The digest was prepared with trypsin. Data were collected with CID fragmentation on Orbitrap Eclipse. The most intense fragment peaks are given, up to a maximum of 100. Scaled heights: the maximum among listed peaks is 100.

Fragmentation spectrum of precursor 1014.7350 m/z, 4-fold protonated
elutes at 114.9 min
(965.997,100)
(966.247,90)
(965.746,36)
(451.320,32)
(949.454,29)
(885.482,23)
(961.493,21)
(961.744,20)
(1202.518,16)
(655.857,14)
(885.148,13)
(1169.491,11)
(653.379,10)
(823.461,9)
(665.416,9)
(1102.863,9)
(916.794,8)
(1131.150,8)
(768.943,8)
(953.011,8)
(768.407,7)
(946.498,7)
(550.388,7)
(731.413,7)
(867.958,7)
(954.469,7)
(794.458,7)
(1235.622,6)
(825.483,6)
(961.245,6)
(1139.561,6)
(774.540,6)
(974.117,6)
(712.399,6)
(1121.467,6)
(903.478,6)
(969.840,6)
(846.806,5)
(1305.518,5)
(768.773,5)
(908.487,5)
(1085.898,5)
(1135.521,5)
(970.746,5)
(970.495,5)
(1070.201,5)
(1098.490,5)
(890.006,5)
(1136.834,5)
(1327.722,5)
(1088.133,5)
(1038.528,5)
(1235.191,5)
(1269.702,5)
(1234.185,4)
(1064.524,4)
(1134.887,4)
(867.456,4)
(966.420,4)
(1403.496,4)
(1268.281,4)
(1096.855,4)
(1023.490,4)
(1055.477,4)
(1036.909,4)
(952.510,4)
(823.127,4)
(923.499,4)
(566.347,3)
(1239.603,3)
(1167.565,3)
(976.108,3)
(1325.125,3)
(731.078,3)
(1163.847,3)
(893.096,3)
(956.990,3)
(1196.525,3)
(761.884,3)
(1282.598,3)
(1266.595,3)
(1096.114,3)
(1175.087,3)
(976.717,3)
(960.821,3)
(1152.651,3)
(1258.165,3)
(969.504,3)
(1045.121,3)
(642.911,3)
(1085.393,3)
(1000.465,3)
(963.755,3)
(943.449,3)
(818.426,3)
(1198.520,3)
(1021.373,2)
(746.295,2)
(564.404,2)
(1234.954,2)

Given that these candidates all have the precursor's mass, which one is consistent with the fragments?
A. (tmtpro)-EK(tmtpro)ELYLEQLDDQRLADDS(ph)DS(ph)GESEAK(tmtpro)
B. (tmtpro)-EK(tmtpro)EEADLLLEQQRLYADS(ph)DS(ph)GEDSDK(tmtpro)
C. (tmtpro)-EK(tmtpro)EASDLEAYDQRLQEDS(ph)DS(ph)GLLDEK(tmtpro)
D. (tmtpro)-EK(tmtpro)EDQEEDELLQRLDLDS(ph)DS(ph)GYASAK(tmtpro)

(tmtpro)-EK(tmtpro)EEADLLLEQQRLYADS(ph)DS(ph)GEDSDK(tmtpro), candidate B.

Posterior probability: 99%
Fragment annotation: 451.320 (y1 +K(tmtpro)), 566.347 (y2 +D), 653.379 (y3 +S), 768.407 (y4 +D), 954.469 (y6 +GE), 1121.467 (y7 +S(ph)), 1403.496 (y9 +S(ph)D), 655.857 (b6^2), 712.399 (b7^2 +L), 768.943 (b8^2 +L), 825.483 (b9^2 +L), 890.006 (b10^2 +E), 1096.114 (b13^2 +QQR), 731.078 (b13^3), 1152.651 (b14^2 +L), 768.773 (b14^3), 1234.185 (b15^2 +Y), 823.127 (b15^3), 1269.702 (b16^2 +A), 846.806 (b16^3), 885.148 (b17^3 +D), 1023.490 (y7-H3PO4), 1305.518 (y9-H3PO4), 746.295 (y11-H3PO4^2), 731.413 (b13^3+i), 823.461 (b15^3+i), 885.482 (b17^3+i)